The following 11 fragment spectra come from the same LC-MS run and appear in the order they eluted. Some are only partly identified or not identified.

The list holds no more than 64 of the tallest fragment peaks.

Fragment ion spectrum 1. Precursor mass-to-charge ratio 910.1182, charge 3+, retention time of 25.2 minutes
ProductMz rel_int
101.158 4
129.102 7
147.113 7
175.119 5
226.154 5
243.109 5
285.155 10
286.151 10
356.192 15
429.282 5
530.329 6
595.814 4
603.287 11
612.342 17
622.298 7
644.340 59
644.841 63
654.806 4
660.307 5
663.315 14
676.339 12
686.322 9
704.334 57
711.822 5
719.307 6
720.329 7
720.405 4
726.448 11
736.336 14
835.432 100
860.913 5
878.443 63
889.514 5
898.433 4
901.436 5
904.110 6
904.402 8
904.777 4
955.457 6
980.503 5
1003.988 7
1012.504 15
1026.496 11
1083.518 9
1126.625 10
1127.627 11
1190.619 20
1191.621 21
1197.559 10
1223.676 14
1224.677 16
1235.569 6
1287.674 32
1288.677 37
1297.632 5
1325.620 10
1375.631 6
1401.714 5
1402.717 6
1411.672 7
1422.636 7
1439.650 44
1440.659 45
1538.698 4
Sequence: REPGYTPPGAGNQNPPGM(+15.99)YPVTGPKK with an M+2 precursor
Assignment confidence: likely, 70%
Other candidates: REPGYTPPGAGNQNPP(+15.99)GMYPVTGPKK with an M+2 precursor, unlikely, 30%
The site of the modification is ambiguous.
Precursor neutral mass: 2727.333 Da (M+2 peak)
Explained peaks, assuming the first: 129.102 = y1-H2O, 147.113 = y1, 243.109 = AGN internal, 286.151 = b2, 429.282 = y4, 530.329 = y5, 595.814 = y11++, 603.287 = b5, 612.342 = y12-CH4SO++, 644.340 = y12++, 644.841 = y12++ isotope, 654.806 = b13-NH3++, 663.315 = b13++, 676.339 = a6, 686.322 = b6-H2O, 704.334 = b6, 711.822 = b14-NH3++, 720.329 = b14++, 726.448 = y7, 889.514 = y8, 898.433 = b8, 955.457 = b9, 1026.496 = b10, 1083.518 = b11, 1126.625 = y11-CH4SO, 1127.627 = y11-CH4SO isotope, 1190.619 = y11, 1191.621 = y11 isotope, 1197.559 = b12, 1223.676 = y12-CH4SO, 1224.677 = y12-CH4SO isotope, 1287.674 = y12, 1288.677 = y12 isotope, 1297.632 = a13, 1325.620 = b13, 1401.714 = y13, 1402.717 = y13 isotope, 1411.672 = a14, 1422.636 = b14-NH3, 1439.650 = b14, 1440.659 = b14 isotope

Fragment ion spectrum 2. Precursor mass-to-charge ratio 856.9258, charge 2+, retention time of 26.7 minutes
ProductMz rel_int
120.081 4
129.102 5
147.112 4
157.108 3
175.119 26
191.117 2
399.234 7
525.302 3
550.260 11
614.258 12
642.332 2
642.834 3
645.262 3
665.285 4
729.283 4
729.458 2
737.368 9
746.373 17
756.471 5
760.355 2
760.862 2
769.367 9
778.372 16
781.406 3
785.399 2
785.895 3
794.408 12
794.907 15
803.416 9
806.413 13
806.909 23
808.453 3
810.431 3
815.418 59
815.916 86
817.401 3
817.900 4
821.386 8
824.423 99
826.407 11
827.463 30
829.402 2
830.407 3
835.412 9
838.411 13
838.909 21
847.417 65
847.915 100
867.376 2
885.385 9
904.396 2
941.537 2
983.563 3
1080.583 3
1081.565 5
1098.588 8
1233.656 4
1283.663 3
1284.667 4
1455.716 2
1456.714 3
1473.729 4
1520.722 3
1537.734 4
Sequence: RIESLIDRDYM(+15.99)ER with an M+1 precursor
Assignment confidence: confident, 99%
PTMs: oxidation on M11 | Calculated monoisotopic mass: 1710.8359 Da | Precursor neutral mass: 1711.837 Da (M+1 peak)
Explained peaks: 157.108 = y1-H2O, 175.119 = y1, 399.234 = b3, 550.260 = y4-CH4SO, 614.258 = y4, 665.285 = y5-CH4SO, 729.283 = y5, 746.373 = y12-CH4SO++, 760.355 = b12-H2O++, 760.862 = b12-NH3++, 769.367 = b12++, 778.372 = y12++, 810.431 = b7-NH3, 821.386 = y6-CH4SO, 824.423 = prec-CH4SO++, 827.463 = b7, 847.417 = prec-H2O++, 847.915 = prec-NH3++, 867.376 = y6-H2O, 885.385 = y6, 983.563 = b8, 1080.583 = b9-H2O, 1081.565 = b9-NH3, 1098.588 = b9, 1473.729 = b12-CH4SO, 1537.734 = b12

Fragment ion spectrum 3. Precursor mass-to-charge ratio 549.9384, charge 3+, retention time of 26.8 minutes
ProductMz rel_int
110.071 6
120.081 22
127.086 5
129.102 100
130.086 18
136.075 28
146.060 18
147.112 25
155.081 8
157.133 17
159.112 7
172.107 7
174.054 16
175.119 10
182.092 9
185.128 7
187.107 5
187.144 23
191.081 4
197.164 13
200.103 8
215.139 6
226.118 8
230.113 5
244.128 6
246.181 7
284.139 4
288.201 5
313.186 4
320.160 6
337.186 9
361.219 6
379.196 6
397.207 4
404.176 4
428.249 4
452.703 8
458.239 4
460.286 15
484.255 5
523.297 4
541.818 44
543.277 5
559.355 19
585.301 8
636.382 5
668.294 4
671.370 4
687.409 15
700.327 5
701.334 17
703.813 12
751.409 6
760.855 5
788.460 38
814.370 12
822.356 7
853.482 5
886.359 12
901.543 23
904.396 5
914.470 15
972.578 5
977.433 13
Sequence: KIADDKYNDTFW(+3.99)K
Assignment confidence: probable, 90%
PTMs: oxidation to kynurenine on W12 | Calculated monoisotopic mass: 1646.7940 Da | Error: -0.4 ppm | Precursor neutral mass: 1646.793 Da
Explained peaks: 120.081 = Imm-F, 129.102 = y1-H2O, 130.086 = y1-NH3, 136.075 = Imm-Y, 147.112 = y1, 320.160 = y2-NH3, 337.186 = y2, 428.249 = b4, 484.255 = y3, 543.277 = b5, 585.301 = y4, 668.294 = y10++, 671.370 = b6, 700.327 = y5, 703.813 = y11++, 814.370 = y6, 977.433 = y7

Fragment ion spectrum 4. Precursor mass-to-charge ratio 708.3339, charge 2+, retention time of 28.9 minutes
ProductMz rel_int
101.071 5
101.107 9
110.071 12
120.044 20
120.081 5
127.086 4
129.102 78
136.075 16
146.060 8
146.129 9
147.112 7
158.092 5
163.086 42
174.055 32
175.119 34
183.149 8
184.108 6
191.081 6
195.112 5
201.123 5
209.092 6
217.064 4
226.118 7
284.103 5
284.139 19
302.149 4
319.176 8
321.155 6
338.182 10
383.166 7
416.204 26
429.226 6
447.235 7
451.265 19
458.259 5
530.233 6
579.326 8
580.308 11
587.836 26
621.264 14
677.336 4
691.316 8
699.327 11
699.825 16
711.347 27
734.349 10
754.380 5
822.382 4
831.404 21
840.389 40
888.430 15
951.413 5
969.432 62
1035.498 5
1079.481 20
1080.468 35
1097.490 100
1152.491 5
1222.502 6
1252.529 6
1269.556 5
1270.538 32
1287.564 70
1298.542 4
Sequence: KW(+3.99)QEEMELYR
Assignment confidence: probable, 90%
PTMs: oxidation to kynurenine on W2 | Calculated monoisotopic mass: 1414.6551 Da | Error: -1.3 ppm | Precursor neutral mass: 1414.653 Da
Explained peaks: 101.071 = Imm-Q, 101.107 = a1, 136.075 = Imm-Y, 158.092 = y1-NH3, 175.119 = y1, 302.149 = b2-NH3, 319.176 = b2, 321.155 = y2-NH3, 338.182 = y2, 429.226 = b3-H2O, 447.235 = b3, 451.265 = y3, 580.308 = y4, 699.327 = prec-H2O++, 699.825 = prec-NH3++, 711.347 = y5, 822.382 = y6-H2O, 840.389 = y6, 951.413 = y7-H2O, 969.432 = y7, 1079.481 = y8-H2O, 1080.468 = y8-NH3, 1097.490 = y8, 1269.556 = y9-H2O, 1270.538 = y9-NH3, 1287.564 = y9

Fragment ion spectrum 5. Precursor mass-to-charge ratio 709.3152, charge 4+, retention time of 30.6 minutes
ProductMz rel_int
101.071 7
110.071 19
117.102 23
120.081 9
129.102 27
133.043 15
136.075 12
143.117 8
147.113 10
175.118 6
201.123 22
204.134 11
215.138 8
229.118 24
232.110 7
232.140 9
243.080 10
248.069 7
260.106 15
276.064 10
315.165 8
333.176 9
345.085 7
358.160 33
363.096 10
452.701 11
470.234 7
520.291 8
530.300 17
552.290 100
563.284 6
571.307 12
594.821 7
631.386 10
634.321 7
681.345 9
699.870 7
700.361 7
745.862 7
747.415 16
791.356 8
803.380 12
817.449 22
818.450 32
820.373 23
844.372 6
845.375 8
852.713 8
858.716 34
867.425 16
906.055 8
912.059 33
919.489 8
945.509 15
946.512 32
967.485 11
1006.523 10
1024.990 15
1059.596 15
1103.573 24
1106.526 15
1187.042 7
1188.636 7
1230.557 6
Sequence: VC(+57.02)DSC(+57.02)YDSIKDEDRTSLATFHEGK with an M+1 precursor
Assignment confidence: confident, 99%
PTMs: carbamidomethylation on C2 and carbamidomethylation on C5 | Calculated monoisotopic mass: 2832.2331 Da | Precursor neutral mass: 2833.232 Da (M+1 peak)
Explained peaks: 110.071 = Imm-H, 120.081 = Imm-F, 129.102 = y1-H2O, 133.043 = Imm-C(cam), 136.075 = Imm-Y, 147.113 = y1, 204.134 = y2, 232.110 = a2, 260.106 = b2, 315.165 = y3-H2O, 333.176 = y3, 345.085 = C(+57.02)DS-H2O internal, 363.096 = C(+57.02)DS internal, 470.234 = y4, 681.345 = y12++, 745.862 = y13++, 791.356 = y20+++, 803.380 = y14++, 820.373 = y21+++, 858.716 = y22+++, 867.425 = y15++, 912.059 = y23+++, 967.485 = y17++, 1024.990 = y18++, 1106.526 = y19++

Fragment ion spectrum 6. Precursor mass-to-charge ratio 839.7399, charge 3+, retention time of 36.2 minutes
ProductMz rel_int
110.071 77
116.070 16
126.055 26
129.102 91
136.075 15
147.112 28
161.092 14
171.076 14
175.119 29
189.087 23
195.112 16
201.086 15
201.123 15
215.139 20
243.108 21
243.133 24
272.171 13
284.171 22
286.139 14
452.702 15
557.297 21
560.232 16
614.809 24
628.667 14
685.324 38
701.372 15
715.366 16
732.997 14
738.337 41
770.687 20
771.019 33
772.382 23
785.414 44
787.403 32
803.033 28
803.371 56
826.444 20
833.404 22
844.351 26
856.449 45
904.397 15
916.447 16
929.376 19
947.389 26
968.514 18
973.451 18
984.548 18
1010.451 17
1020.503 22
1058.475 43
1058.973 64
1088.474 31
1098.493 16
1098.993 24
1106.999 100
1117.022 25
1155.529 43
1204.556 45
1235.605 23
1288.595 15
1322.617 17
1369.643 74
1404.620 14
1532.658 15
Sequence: IRLSEGEAKEDSLDEEFFHHK with an M+1 precursor
Assignment confidence: confident, 99%
PTMs: none | Calculated monoisotopic mass: 2515.1979 Da | Precursor neutral mass: 2516.198 Da (M+1 peak)
Explained peaks: 110.071 = Imm-H, 129.102 = y1-H2O, 147.112 = y1, 284.171 = y2, 557.297 = b10++, 614.809 = b11++, 715.366 = y5, 772.382 = b14++, 785.414 = b7, 833.404 = prec-H2O+++, 856.449 = b8, 973.451 = y7, 984.548 = b9, 1088.474 = y8, 1117.022 = b19++, 1288.595 = y10, 1532.658 = y12

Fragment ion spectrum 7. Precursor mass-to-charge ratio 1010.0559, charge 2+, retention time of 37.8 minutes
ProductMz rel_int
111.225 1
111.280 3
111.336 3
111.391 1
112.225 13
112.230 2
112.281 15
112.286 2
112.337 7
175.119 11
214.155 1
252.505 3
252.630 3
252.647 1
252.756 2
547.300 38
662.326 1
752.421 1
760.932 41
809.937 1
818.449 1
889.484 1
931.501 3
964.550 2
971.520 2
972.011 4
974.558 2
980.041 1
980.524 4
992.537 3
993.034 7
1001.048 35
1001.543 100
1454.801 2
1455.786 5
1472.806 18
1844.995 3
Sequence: QIAADKQYK(+42.05)GIVDC(+57.02)IVR
Assignment confidence: unlikely, 20%
Other candidates: QIAADK(+42.05)QYKGIVDC(+57.02)IVR, unlikely, 15%; something unlisted, likely, 65%
The site of the modification is ambiguous.
Precursor neutral mass: 2018.097 Da
Explained peaks, assuming the first: 175.119 = y1, 214.155 = a2, 547.300 = y4, 662.326 = y5, 752.421 = y12-NH3++, 760.932 = y12++, 809.937 = y13-NH3++, 818.449 = y13++, 889.484 = y15++, 931.501 = y8, 1001.048 = prec-H2O++, 1001.543 = prec-NH3++, 1454.801 = b13-H2O, 1455.786 = b13-NH3, 1472.806 = b13, 1844.995 = b16

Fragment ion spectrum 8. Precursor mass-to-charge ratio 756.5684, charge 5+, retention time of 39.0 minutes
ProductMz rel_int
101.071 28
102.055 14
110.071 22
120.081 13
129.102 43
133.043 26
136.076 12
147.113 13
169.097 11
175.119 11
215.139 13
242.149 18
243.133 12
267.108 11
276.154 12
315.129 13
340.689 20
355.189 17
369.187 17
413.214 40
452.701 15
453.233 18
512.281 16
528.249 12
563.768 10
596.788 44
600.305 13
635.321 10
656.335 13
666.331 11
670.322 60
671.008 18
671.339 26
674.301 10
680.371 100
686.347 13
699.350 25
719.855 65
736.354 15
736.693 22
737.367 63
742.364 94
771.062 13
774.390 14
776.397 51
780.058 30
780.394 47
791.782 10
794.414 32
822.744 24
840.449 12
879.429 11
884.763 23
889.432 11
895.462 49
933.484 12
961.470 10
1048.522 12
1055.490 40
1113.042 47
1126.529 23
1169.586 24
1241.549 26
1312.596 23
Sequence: SRVQEHPASAEFVLKGETEELQAN(+0.98)AC(+57.02)TNPAVHEK with an M+1 precursor
Assignment confidence: probable, 90%
PTMs: deamidation on N24 and carbamidomethylation on C26 | Calculated monoisotopic mass: 3776.8064 Da | Precursor neutral mass: 3777.806 Da (M+1 peak)
Explained peaks: 101.071 = Imm-Q, 102.055 = Imm-E, 110.071 = Imm-H, 120.081 = Imm-F, 129.102 = y1-H2O, 133.043 = Imm-C(cam), 147.113 = y1, 169.097 = PA internal, 215.139 = EL-CO internal, 242.149 = LQ internal, 243.133 = EL internal, 267.108 = EH internal, 276.154 = y2, 315.129 = QAN(+0.98) internal, 340.689 = y6++, 369.187 = b6++, 413.214 = y3, 453.233 = b8++, 512.281 = y4, 528.249 = y9++, 563.768 = y10++, 596.788 = b11++, 600.305 = b5, 656.335 = b18+++, 670.322 = b12++, 680.371 = y6, 699.350 = b19+++, 719.855 = b13++, 737.367 = b6, 742.364 = b20+++, 776.397 = b14++, 780.058 = b21+++, 780.394 = b21+++ isotope, 794.414 = y7, 822.744 = b22+++, 840.449 = b15++, 884.763 = b24+++, 895.462 = y8, 933.484 = b17++, 1048.522 = b19++, 1055.490 = y9, 1113.042 = b20++, 1126.529 = y10, 1169.586 = b21++, 1241.549 = y11, 1312.596 = y12

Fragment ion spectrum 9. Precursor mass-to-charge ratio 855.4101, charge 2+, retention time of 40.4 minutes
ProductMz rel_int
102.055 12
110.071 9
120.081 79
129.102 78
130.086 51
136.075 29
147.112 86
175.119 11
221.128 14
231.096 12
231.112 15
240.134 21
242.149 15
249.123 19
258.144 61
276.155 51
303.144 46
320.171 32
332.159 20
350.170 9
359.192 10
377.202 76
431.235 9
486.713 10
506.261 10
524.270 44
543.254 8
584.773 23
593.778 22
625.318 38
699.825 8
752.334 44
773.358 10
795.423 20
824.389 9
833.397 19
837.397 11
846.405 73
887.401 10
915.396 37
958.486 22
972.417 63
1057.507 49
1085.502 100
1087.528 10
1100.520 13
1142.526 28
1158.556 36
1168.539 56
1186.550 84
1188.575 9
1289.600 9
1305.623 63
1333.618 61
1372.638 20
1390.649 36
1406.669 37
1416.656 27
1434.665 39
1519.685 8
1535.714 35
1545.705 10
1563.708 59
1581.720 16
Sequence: YRW(+15.99)TEYGLTFTEK
Assignment confidence: probable, 90%
PTMs: oxidation on W3 | Calculated monoisotopic mass: 1708.8097 Da | Error: -2.4 ppm | Precursor neutral mass: 1708.806 Da
Explained peaks: 102.055 = Imm-E, 120.081 = Imm-F, 129.102 = y1-H2O, 130.086 = y1-NH3, 136.075 = Imm-Y, 147.112 = y1, 221.128 = TF-CO internal, 231.096 = TE internal, 231.112 = TF-H2O internal, 249.123 = TF internal, 258.144 = y2-H2O, 276.155 = y2, 303.144 = b2-NH3, 320.171 = b2, 332.159 = TFT-H2O internal, 350.170 = TFT internal, 359.192 = y3-H2O, 377.202 = y3, 486.713 = b7++, 506.261 = y4-H2O, 524.270 = y4, 543.254 = b8++, 584.773 = b9-H2O++, 593.778 = b9++, 625.318 = y5, 752.334 = b5, 773.358 = b12-H2O++, 795.423 = y7, 846.405 = prec-H2O++, 887.401 = a6, 915.396 = b6, 958.486 = y8, 972.417 = b7, 1057.507 = a8, 1085.502 = b8, 1087.528 = y9, 1158.556 = a9, 1168.539 = b9-H2O, 1186.550 = b9, 1188.575 = y10, 1305.623 = a10, 1333.618 = b10, 1372.638 = y11-H2O, 1390.649 = y11, 1406.669 = a11, 1416.656 = b11-H2O, 1434.665 = b11, 1535.714 = a12, 1545.705 = b12-H2O, 1563.708 = b12

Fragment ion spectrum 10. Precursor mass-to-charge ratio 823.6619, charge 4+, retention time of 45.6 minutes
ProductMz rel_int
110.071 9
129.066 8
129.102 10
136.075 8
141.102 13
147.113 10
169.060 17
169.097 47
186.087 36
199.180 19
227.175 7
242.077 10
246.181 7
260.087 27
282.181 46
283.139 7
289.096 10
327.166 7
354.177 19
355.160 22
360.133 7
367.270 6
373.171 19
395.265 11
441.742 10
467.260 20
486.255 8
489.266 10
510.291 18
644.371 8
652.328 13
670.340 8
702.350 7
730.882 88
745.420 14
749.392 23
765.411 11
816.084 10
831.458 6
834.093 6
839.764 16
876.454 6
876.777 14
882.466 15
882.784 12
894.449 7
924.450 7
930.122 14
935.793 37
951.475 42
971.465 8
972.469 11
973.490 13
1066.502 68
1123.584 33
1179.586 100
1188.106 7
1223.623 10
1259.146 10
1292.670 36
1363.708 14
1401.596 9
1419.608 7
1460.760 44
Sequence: DGSLIC(+57.02)QAAEPGKYRIESNYGVHTLEINR with an M+1 precursor
Assignment confidence: probable, 90%
PTMs: carbamidomethylation on C6 | Calculated monoisotopic mass: 3289.6150 Da | Precursor neutral mass: 3290.618 Da (M+1 peak)
Explained peaks: 110.071 = Imm-H, 136.075 = Imm-Y, 242.077 = b3-H2O, 260.087 = b3, 355.160 = b4-H2O, 360.133 = C(+57.02)QA internal, 373.171 = b4, 441.742 = y7++, 486.255 = b5, 644.371 = y5, 745.420 = y6, 749.392 = y19+++, 816.084 = y21+++, 839.764 = y22+++, 935.793 = y24+++, 973.490 = y25+++, 1123.584 = y19++, 1179.586 = y20-NH3++, 1188.106 = y20++, 1223.623 = y21++, 1259.146 = y22++

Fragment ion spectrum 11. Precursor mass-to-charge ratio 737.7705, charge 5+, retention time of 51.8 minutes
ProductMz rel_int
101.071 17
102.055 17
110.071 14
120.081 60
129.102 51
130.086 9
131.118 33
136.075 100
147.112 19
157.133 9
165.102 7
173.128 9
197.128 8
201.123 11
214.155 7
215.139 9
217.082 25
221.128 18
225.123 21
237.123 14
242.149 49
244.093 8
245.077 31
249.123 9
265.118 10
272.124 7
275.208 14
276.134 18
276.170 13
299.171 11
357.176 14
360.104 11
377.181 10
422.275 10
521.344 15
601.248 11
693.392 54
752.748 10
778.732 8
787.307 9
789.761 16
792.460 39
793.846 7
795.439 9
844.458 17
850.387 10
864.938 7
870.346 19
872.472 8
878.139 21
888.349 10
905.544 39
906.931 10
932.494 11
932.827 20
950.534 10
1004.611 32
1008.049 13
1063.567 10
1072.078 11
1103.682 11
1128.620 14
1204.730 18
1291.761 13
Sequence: LQDEDEGTYTFQLQDGKATNHSTVVLVGDVFKK with an M+2 precursor
Assignment confidence: confident, 98%
PTMs: none | Calculated monoisotopic mass: 3681.8162 Da | Precursor neutral mass: 3683.816 Da (M+2 peak)
Explained peaks: 101.071 = Imm-Q, 102.055 = Imm-E, 110.071 = Imm-H, 120.081 = Imm-F, 129.102 = y1-H2O, 130.086 = y1-NH3, 136.075 = Imm-Y, 147.112 = y1, 173.128 = TV-CO internal, 201.123 = TV internal, 214.155 = a2, 217.082 = DE-CO internal, 221.128 = TF-CO internal, 225.123 = b2-NH3, 237.123 = TY-CO internal, 242.149 = b2, 244.093 = QD internal, 245.077 = DE internal, 249.123 = TF internal, 265.118 = TY internal, 272.124 = VGD internal, 275.208 = y2, 276.134 = FQ internal, 276.170 = FK internal, 357.176 = b3, 360.104 = DED internal, 377.181 = TFQ internal, 422.275 = y3, 521.344 = y4, 601.248 = b5, 693.392 = y6, 752.748 = y21+++, 787.307 = b7, 792.460 = y7, 795.439 = y22+++, 844.458 = y23+++, 870.346 = b8-H2O, 878.139 = y24+++, 888.349 = b8, 905.544 = y8, 932.494 = y25+++, 932.827 = y25+++ isotope, 950.534 = y18++, 1004.611 = y9, 1008.049 = y19++, 1063.567 = y20-NH3++, 1072.078 = y20++, 1103.682 = y10, 1128.620 = y21++, 1204.730 = y11, 1291.761 = y12

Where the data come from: Sample origin: Homo sapiens. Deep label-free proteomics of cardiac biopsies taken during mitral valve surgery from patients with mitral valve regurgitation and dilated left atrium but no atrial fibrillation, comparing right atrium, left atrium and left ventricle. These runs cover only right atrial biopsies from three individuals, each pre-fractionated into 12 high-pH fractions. Proteins were subjected to digestion with trypsin. Acquisition details: instrument Q Exactive, fragmentation HCD.